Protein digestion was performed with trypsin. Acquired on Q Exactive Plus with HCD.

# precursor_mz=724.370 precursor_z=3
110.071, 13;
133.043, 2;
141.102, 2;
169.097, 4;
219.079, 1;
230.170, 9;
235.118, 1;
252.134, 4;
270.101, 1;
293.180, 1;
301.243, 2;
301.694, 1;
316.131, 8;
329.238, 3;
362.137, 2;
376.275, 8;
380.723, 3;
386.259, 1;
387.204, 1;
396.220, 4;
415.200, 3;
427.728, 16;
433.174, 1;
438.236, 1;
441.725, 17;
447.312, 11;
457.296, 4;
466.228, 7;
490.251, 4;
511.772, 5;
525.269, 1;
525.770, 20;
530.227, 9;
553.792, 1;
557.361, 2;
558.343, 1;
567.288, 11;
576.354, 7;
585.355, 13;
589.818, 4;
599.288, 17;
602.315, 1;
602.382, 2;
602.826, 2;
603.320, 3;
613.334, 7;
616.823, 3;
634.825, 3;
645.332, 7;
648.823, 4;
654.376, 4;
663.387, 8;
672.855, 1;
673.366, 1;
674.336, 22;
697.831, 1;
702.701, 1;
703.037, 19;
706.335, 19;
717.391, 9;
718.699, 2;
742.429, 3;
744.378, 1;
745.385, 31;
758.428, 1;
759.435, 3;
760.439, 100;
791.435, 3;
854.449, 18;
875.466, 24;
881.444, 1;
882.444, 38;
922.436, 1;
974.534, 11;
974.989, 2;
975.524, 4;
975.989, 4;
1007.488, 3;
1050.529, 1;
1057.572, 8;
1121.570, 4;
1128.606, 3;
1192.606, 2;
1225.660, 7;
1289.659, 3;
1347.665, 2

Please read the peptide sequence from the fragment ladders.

The precursor appears at m/z 724.370 with charge 3+; its neutral mass is 2170.088 Da.

y series | from C-terminus | start H2O + H+ (19.018):
y1 376.275: +357.257 = K(+229.16)
y2 447.312: +71.037 = A
y3 576.354: +129.042 = E
y4 663.387: +87.033 = S
y5 760.439: +97.052 = P
y6 875.466: +115.027 = D
y7 974.534: +99.068 = V
y8 1121.570: +147.036 = M(+15.99)
y9 1192.606: +71.036 = A
y10 1289.659: +97.053 = P
Subtracting the last y ion from MH+: 881.44 = a gap (residues unknown)

We read the b series from the N-terminus, starting from a proton (1.007):
b1 329.238: +328.231 = V with the terminal +229.16
b2 386.259: +57.021 = G
b3 457.296: +71.037 = A
b4 585.355: +128.059 = Q
b5 745.385: +160.030 = C(+57.02)
b6 882.444: +137.059 = H
b8 1050.529: +168.085 = tentatively A + P, order unknown

Result: [TMT6plex]-VGAQC[Carbamidomethyl]HPAM[Oxidation]VDPSEAK[TMT6plex], 2170.092 Da (calculated).

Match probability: 0.99
Annotation:
110.07: imm. H
133.04: imm. C(cam)
141.10: internal PA-CO
169.10: internal PA
219.08: internal AM[Oxidation]
230.17: cleaved tag
235.12: internal HP
301.24: a1
316.13: internal PAM[Oxidation]
329.24: b1
362.14: internal M[Oxidation]VD
376.28: y1
380.72: y5++
386.26: b2
415.20: internal PAM[Oxidation]V
433.17: internal AM[Oxidation]VD
438.24: y6++
441.73: b6++
447.31: y2
457.30: b3
490.25: b7++
525.77: b8++
530.23: internal PAM[Oxidation]VD
557.36: a4
558.34: y3-H2O
576.35: y3
585.36: b4
599.29: b9++
613.33: y10-CH4SO++
645.33: y10++
648.82: b10++
663.39: y4
703.04: prec-CH4SO+++
706.34: b11++
717.39: a5
718.70: prec-NH3+++
742.43: y5-H2O
745.39: b5
760.44: y5
854.45: a6
875.47: y6
882.44: b6
974.53: y7
1050.53: b8
1057.57: y8-CH4SO
1121.57: y8
1128.61: y9-CH4SO
1192.61: y9
1225.66: y10-CH4SO
1289.66: y10
1347.67: b11-CH4SO